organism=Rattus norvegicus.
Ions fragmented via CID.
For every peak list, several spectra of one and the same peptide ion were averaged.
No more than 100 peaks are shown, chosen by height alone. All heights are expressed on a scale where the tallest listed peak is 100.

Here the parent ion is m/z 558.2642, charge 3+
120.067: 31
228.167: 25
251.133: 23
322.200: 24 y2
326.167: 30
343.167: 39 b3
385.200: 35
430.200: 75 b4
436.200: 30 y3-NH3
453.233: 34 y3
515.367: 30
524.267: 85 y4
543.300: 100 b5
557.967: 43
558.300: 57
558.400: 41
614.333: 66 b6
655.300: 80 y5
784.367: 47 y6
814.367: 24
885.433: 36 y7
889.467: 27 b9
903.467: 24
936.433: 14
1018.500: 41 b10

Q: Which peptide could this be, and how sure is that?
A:
#1 RADSLASSTEMAMFR - confident

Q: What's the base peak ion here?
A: Assignment for m/z 543.300: b5, i.e. the first 5 residues (RADSL), charge 1+.

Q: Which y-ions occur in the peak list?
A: y2, y3, y4, y5, y6 and y7.